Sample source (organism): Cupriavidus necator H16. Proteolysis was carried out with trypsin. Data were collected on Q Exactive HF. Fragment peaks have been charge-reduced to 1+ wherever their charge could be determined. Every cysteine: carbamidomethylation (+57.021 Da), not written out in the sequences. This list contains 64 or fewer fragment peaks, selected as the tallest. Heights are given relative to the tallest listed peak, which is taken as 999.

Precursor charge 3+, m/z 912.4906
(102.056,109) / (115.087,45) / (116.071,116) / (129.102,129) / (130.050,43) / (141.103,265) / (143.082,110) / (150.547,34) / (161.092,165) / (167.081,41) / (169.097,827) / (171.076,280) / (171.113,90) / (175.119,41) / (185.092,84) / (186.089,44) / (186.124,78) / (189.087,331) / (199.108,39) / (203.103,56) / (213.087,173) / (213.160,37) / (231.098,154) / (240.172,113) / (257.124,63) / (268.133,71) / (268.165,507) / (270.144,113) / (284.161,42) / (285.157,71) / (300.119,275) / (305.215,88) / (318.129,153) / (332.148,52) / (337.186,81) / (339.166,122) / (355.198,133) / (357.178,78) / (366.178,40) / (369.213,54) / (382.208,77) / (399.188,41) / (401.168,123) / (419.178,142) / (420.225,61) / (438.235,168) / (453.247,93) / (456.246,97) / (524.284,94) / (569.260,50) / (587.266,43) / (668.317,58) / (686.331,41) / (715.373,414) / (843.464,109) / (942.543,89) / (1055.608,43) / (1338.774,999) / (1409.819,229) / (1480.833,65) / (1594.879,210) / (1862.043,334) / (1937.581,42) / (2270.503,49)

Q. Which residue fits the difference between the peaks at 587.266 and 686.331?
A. That is a gap of 99.065, so it matches valine (V) (residue mass 99.068).

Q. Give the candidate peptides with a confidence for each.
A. STETPAVSTPAVNAAPVSLVKPSTGPTR (99%)

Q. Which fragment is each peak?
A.
102.06	E immonium
115.09	internal-AA-CO
141.10	internal-PA-CO
143.08	internal-AA
161.09	a2
167.08	internal-PS-H2O
169.10	internal-PA
171.08	b2-H2O
171.11	internal-AV
175.12	y1
185.09	internal-PS
186.09	internal-NA
189.09	b2
199.11	internal-TP
203.10	internal-TE-CO
213.09	internal-TE-H2O
213.16	internal-LV
231.10	internal-TE
257.12	internal-NAA
268.17	internal-PAV
270.14	internal-TPA
284.16	internal-PVS
285.16	internal-AVN
300.12	b3-H2O
318.13	b3
332.15	internal-TET
355.20	internal-PAVS
357.18	internal-STPA
369.21	internal-TPAV
382.21	internal-PAVN
399.19	internal-ETPA
401.17	b4-H2O
419.18	b4
453.25	internal-PAVNA
456.25	internal-PAVST
524.28	internal-PAVNAA
569.26	b6-H2O
587.27	b6
668.32	b7-H2O
686.33	b7
715.37	y7
843.46	y8
942.54	y9
1055.61	y10
1338.77	y13
1409.82	y14
1480.83	y15
1594.88	y16
1862.04	y19